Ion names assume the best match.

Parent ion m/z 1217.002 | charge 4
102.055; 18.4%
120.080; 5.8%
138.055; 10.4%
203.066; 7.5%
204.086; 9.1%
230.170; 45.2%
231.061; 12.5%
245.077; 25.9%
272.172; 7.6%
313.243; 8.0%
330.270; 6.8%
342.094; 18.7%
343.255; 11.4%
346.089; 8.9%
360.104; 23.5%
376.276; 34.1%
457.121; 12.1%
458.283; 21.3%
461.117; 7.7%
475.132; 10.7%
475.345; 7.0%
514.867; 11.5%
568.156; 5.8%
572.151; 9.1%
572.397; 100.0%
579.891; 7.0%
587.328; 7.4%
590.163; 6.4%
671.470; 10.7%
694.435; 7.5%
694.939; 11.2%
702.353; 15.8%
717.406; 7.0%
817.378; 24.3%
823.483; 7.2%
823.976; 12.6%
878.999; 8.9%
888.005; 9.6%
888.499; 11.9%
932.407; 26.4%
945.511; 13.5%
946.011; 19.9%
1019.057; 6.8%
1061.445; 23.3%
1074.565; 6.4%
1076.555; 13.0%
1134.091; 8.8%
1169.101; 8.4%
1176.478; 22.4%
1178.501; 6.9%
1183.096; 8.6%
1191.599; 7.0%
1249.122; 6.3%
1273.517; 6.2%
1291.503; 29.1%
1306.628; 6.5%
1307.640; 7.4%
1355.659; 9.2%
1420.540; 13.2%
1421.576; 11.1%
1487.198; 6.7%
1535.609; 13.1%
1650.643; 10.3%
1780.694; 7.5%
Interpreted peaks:
y1+ +K[TMT6plex] 376.28
y2+ +V 475.35
y3+ +P 572.40
y4+ +V 671.47
y5++ +K[TMT6plex] 514.87
y8++ +TEE 694.44
y10++ +EE 823.48
y11++ +E 888.01
y12++ +D 945.51
y13++ +F 1019.06
y14++ +D 1076.56
y15++ +D 1134.09
y16++ +D 1191.60
y18++ +DD 1306.63
b1+ +[TMT6plex]-L 343.26
b2+ +D 458.28
b3+ +E 587.33
b4+ +D 702.35
b5+ +D 817.38
b6+ +D 932.41
b7+ +E 1061.45
b8+ +D 1176.48
b9+ +D 1291.50
b10+ +E 1420.54
y11-H2O++ 879.00
internal-DD-CO 203.07
internal-DD 231.06
internal-DE 245.08
internal-DED-H2O 342.09
internal-DDD 346.09
internal-DED 360.10
internal-DDDD 461.12
internal-DEDD 475.13
immonium E 102.06
immonium F 120.08
whole tag 230.17
y8++ isotope 694.94
y12++ isotope 946.01
Hits:
1. [TMT6plex]-LDEDDDEDDEDDEDDEDDDDDDFDEEETEEK[TMT6plex]VPVK[TMT6plex] (confident)
Intensity explained: 75%
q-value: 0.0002
Source protein: Nucleophosmin (Npm1, P13084)
Protein positions: 158-192
Observed mass: 4863.979 Da
Residues the ladder does not order: D11-D17, T28-E30

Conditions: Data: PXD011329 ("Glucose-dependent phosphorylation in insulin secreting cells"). Biological source: Rattus norvegicus. Recorded for this sample: strain: INS-1E; material: cell lysate; medium: Krebs-Ringer bicarbonate HEPES buffer; extract: TiO2 phosphopeptide-enriched; multiplexed conditions: high glucose 16.7 mM and low glucose 2.5 mM at 5, 30 and 60 min. The proteins underwent trypsin digestion. Spectra were acquired on LTQ Orbitrap Elite.